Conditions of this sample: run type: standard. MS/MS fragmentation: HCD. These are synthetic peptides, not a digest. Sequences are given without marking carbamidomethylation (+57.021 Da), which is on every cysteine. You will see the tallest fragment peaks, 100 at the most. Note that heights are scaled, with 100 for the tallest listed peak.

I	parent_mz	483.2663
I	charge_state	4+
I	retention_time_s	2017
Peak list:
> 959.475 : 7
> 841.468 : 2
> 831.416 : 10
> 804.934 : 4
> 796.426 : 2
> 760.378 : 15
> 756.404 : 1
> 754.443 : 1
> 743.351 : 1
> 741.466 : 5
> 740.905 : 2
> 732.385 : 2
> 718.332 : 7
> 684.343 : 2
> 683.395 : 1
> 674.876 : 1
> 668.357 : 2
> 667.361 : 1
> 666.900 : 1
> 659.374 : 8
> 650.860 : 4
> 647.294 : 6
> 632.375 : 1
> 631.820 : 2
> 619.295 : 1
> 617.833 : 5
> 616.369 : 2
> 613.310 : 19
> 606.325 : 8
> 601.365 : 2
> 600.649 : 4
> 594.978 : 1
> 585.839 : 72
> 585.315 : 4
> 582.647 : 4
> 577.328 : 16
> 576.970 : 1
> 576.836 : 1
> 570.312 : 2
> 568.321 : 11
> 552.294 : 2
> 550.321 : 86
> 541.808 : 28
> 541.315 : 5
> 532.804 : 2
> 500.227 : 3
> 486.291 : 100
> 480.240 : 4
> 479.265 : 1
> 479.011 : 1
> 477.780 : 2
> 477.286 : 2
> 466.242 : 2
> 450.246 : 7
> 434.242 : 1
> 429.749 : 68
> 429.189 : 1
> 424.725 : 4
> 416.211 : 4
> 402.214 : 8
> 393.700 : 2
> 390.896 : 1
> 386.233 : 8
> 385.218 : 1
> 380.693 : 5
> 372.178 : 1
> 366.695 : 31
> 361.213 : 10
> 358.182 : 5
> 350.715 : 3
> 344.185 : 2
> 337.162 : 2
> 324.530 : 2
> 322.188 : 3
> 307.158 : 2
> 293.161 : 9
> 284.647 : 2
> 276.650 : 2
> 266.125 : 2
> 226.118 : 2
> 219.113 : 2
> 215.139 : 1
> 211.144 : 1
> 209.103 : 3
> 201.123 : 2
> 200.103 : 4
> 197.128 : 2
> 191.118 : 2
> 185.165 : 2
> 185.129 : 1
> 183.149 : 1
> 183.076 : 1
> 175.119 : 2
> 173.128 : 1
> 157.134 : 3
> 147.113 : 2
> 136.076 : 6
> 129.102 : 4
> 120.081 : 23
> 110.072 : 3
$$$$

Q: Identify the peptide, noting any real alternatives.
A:
#1 IAHQYFAQLSALQRQR - 0.99

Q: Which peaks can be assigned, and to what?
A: y1 at 175.119, y5^2+ at 350.715, y6^2+ at 386.233, y7^2+ at 429.749, y8^2+ at 486.291, y8^3+ at 324.530, y9^2+ at 550.321, y10^2+ at 585.839, y10^3+ at 390.896, y11^2+ at 659.374, y12^2+ at 740.905, y13^2+ at 804.934, y14^3+ at 582.647, y15^3+ at 606.325, b2 at 185.129, b3 at 322.188, b4 at 450.246, b5 at 613.310, b5^2+ at 307.158, b6 at 760.378, b6^2+ at 380.693, b7 at 831.416, b7^2+ at 416.211, b8 at 959.475, b8^2+ at 480.240, y4-NH3 at 570.312, y5-NH3 at 683.395, y7-NH3 at 841.468, y8-H2O^2+ at 477.286, y8-NH3^2+ at 477.780, y9-H2O^2+ at 541.315, y9-NH3^2+ at 541.808, y10-H2O^2+ at 576.836, y10-NH3^2+ at 577.328, y11-NH3^2+ at 650.860, y12-NH3^2+ at 732.385, y13-NH3^2+ at 796.426, b6-NH3 at 743.351, b6-NH3^2+ at 372.178, a2 at 157.134, a5 at 585.315, precursor-NH3^4+ at 479.011, internal LS-CO at 173.128, internal FA-CO at 191.118, internal AQ at 200.103, internal LS at 201.123, internal AH at 209.103, internal FA at 219.113, internal HQ at 266.125, internal AHQ at 337.162, internal HQY at 429.189, internal AHQY at 500.227, immonium H at 110.072, immonium F at 120.081, immonium Y at 136.076, precursor-NH3^4+ M+1 at 479.265

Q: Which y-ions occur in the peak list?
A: y1, y5, y6, y7, y8, y9, y10, y11, y12, y13, y14 and y15.